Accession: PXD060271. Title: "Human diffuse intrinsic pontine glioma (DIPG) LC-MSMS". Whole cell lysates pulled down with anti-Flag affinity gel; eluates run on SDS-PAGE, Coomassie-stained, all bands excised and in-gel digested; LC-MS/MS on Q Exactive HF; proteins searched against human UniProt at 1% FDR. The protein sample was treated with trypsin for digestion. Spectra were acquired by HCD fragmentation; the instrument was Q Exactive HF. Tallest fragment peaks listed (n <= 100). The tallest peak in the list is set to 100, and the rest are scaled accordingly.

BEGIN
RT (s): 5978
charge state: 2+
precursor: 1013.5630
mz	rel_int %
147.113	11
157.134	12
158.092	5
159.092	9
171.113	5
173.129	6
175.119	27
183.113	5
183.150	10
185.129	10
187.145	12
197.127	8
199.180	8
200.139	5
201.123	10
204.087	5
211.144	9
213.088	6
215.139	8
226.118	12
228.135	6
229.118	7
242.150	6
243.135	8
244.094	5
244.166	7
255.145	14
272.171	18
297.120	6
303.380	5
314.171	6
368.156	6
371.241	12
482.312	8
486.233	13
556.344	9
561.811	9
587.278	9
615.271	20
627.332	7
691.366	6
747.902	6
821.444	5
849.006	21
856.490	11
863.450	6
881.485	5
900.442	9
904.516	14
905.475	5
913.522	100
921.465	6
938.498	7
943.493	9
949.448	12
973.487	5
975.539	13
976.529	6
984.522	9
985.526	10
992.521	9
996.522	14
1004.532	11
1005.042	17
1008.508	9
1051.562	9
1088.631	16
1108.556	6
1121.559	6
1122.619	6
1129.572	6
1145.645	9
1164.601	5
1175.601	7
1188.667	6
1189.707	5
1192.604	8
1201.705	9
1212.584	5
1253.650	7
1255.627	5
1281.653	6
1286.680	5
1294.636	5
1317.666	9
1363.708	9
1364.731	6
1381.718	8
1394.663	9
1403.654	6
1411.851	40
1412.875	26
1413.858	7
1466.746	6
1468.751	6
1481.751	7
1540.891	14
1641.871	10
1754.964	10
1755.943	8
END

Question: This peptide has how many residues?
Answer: It contains 17 residues.

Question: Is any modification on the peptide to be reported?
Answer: No, nothing to report.

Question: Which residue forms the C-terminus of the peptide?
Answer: Arginine, i.e. R.

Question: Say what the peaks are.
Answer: 175.119 y1, 272.171 y2, 904.516 y7, 975.539 y8, 1088.631 y9, 1201.705 y10, 1411.851 y12, 1540.891 y13, 849.006 y14^2+, 913.522 y15^2+, 486.233 b4, 615.271 b5, 938.498 b8, 1122.619 b10, 561.811 b10^2+, 1253.650 b11, 627.332 b11^2+, 1381.718 b12, 691.366 b12^2+, 747.902 b13^2+, 1641.871 b14, 821.444 b14^2+, 1754.964 b15, 158.092 y1-NH3, 255.145 y2-NH3, 921.465 b8-NH3, 1363.708 b12-H2O, 587.278 a5, 1005.042 precursor-NH3^2+, 157.134 internal-IA-CO, 183.150 internal-PL-CO, 185.129 internal-IA, 211.144 internal-PL, 242.150 internal-QI

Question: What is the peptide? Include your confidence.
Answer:
1) AEEREPLIIAMQIFLPR	very strong

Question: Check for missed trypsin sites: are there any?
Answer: 1, C-terminal to R4.